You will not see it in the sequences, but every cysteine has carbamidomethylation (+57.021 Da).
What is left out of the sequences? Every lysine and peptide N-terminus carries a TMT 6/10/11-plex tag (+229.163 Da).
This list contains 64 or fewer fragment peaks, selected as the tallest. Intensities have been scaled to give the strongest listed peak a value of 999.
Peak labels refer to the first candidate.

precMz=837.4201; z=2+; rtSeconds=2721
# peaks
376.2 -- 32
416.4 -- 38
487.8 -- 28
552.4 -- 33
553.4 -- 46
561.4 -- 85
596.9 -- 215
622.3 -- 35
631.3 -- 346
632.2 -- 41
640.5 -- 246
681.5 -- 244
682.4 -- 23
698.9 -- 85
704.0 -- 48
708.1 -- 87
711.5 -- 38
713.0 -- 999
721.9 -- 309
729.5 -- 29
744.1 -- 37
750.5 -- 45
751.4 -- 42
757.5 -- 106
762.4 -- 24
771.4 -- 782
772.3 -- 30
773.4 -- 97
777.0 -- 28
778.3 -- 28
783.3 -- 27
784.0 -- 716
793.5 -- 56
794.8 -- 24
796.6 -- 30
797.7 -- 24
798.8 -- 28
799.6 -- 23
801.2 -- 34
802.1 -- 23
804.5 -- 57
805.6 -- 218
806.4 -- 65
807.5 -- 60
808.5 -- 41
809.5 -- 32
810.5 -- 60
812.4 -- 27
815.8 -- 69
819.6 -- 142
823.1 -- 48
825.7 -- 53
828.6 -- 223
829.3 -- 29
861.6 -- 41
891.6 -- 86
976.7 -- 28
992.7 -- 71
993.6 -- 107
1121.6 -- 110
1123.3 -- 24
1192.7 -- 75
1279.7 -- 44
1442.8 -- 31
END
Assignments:
  713.0 b11-H2O²⁺
  771.4 b12²⁺
  721.9 b11²⁺
  640.5 b10²⁺
  681.5 b4
  828.6 prec-H2O²⁺
  596.9 b9²⁺
  1121.6 y10
  993.6 y9
  891.6 b6
  561.4 b8²⁺
  1192.7 b9
  992.7 b7
  750.5 a5
  1279.7 b10
  416.4 b2
  1442.8 b11
Assignment: ADHQPLTEASYVN
Confidence in the match: 0.99
Molecular formula: C70[13C]4H113N18[15N]O25; Precursor error: -0.2 ppm; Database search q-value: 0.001; Neutral mass: 1672.826 Da; Residues the ladder does not order: A1-D2, P5-L6

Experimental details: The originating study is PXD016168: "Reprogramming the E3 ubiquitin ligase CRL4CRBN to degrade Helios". Sample origin: Homo sapiens. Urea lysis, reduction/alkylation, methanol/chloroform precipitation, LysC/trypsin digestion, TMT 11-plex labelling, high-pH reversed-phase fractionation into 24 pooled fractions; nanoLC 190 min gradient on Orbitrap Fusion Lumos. Experimental condition: run type: fraction series; strain: Jurkat; material: cells; health: T-cell acute lymphoblastic leukemia cell line; time: 4 hours; tmt channels: vehicle (DMSO) x3, ALV1 1 µM, ALV2 1 µM; fraction: 18. The enzyme used for digestion was trypsin. The spectra come from Orbitrap Fusion Lumos, and fragmentation was by CID. Low-resolution MS/MS; allow 0.5 m/z on fragment masses.